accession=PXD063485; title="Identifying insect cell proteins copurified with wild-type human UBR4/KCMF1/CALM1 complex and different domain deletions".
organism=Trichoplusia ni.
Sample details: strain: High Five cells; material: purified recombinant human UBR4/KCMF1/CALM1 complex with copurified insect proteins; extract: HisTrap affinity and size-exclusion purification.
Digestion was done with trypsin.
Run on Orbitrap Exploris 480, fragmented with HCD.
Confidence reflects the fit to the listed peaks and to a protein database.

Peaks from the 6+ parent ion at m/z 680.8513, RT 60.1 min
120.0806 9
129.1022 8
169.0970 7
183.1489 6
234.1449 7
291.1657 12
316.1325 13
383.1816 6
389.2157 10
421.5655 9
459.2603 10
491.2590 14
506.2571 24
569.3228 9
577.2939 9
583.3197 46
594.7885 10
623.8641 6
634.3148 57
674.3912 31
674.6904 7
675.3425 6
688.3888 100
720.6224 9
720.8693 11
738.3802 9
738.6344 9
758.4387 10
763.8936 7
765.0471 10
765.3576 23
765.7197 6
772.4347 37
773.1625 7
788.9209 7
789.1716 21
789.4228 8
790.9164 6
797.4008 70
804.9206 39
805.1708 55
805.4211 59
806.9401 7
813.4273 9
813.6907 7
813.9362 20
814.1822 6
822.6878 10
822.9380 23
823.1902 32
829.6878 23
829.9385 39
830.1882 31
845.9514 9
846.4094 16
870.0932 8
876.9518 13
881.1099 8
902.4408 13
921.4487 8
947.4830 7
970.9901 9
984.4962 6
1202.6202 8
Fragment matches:
m/z 234.1449: y2
m/z 291.1657: y3
m/z 506.2571: y6
m/z 577.2939: y7
m/z 634.3148: y8
m/z 765.3576: y9
m/z 383.1816: y9^2
m/z 921.4487: y11
m/z 1202.6202: y14
m/z 765.0471: y23^3
m/z 797.4008: y24^3
m/z 846.4094: y25^3
m/z 870.0932: y26^3
m/z 902.4408: y27^3
m/z 491.2590: b8^2
m/z 583.3197: b10^2
m/z 389.2157: b10^3
m/z 421.5655: b11^3
m/z 688.3888: b12^2
m/z 459.2603: b12^3
m/z 772.4347: b14^2
m/z 845.9514: b15^2
m/z 129.1022: y1-H2O
m/z 169.0970: internal-AP
m/z 316.1325: internal-PAM[Oxidation]
Call: EHRAPRPHLAPLPAM[Oxidation]PPPPERRQDDAPLGVMGAGSAGSK
Estimated confidence: very likely
Alternatives: -
Mods: oxidation on M15; Molecular formula: C175H283N57O52S2; Mass error: -1.3 ppm; Intensity explained: 47%; Source protein: Ataxin-2-like protein (LOC113495904, A0A7E5VQT9); Organism: Trichoplusia ni; Neutral mass: 4079.064 Da; Order not fixed by the main ion series: E1-H8, L9-A10, P17-D25, A26-L28, G29-V30, G34-A36, S38-K39